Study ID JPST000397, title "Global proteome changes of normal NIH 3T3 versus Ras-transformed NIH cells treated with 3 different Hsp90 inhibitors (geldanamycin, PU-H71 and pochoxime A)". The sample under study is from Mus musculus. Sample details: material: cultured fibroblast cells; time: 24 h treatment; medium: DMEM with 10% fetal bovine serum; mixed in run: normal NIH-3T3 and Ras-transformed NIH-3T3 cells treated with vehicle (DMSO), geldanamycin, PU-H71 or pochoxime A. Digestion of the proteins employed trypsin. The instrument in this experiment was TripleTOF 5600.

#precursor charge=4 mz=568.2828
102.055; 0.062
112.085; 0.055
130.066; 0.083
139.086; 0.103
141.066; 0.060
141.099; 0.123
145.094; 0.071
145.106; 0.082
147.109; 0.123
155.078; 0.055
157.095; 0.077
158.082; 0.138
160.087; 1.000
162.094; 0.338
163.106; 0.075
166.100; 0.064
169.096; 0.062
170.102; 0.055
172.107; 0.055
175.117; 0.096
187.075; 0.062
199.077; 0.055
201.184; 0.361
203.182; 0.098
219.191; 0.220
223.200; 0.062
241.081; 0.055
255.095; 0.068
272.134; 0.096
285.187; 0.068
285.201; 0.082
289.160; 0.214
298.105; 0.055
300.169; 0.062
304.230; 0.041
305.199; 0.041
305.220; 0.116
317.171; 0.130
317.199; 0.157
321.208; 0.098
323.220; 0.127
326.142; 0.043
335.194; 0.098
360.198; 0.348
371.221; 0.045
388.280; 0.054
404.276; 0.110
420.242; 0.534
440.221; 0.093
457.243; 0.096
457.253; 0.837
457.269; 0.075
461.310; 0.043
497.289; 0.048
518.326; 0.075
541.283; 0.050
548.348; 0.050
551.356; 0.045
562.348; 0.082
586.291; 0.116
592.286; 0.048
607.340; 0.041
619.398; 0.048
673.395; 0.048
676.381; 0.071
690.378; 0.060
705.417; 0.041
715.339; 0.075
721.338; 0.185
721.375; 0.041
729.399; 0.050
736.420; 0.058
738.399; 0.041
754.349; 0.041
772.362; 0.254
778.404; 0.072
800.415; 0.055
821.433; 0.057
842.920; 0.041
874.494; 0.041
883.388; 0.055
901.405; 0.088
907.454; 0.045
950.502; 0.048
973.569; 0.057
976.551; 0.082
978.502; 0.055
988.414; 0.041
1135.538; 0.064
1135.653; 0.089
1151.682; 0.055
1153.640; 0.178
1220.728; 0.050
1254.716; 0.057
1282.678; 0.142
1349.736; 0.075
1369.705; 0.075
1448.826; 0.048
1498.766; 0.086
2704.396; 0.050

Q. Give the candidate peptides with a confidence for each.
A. [iTRAQ8plex]-DWDK[iTRAQ8plex]ESEGEEPAGGR, probability 0.99

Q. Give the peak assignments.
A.
102.055,imm E
175.117,y1
272.134,y3-NH3
289.160,y3
360.198,y4
420.242,b1
440.221,y5-NH3
457.253,y5
586.291,y6
715.339,y7
721.338,b3
754.349,y8-H2O
772.362,y8
778.404,b8++
842.920,b9++
883.388,y9-H2O
901.405,y9
907.454,b10++
988.414,y10
1135.653,b4-H2O
1153.640,b4
1282.678,b5
1369.705,b6
1498.766,b7